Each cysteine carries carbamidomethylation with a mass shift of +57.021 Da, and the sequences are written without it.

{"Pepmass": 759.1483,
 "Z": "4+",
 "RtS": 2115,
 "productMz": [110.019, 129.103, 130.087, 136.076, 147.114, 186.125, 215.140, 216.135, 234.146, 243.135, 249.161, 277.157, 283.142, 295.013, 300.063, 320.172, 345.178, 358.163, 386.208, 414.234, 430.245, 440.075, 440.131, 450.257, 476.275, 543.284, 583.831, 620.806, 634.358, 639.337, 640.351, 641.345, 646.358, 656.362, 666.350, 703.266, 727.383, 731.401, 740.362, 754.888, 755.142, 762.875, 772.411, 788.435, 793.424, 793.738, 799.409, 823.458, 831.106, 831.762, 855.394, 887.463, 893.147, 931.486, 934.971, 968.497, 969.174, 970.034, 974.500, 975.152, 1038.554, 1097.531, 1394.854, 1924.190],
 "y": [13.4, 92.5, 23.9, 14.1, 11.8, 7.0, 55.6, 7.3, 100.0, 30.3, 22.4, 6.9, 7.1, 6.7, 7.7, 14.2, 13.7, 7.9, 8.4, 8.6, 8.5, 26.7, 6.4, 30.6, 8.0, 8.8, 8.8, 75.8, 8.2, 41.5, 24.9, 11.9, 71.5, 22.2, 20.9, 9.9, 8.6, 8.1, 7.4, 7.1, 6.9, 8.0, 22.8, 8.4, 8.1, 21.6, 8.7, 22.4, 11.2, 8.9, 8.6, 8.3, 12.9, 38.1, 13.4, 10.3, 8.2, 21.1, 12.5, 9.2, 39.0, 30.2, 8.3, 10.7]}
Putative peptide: IEDGKLYYDKRWYHKSQAIYLESK
P(correct): 99%
PTMs: none
Molecular formula: C141H209N35O40
Error: +8.1 ppm
Explained intensity: 56%
Backbone bonds with an ion: 12 of 23
Taxon: Homo sapiens
Precursor neutral mass: 3032.564 Da
Annotation: y1 = 147.114, y2 = 234.146, y4 = 476.275, y5 = 639.337, y5^2 = 320.172, y7 = 823.458, y9 = 1038.554, y10^2 = 583.831, y15^3 = 646.358, y19^3 = 831.106, b2 = 243.135, b3 = 358.163, b5 = 543.284, b6 = 656.362, b9 = 1097.531, y1-H2O = 129.103, y1-NH3 = 130.087, y2-H2O = 216.135, y3-H2O = 345.178, a2 = 215.140, parent-NH3^4 = 754.888, int GK = 186.125, int LY-CO = 249.161, int LY = 277.157, int DGKL = 414.234, immonium Y = 136.076, parent-NH3^4+i = 755.142

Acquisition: Sample species: Homo sapiens. The enzyme used for digestion was trypsin. Spectra were acquired by HCD fragmentation.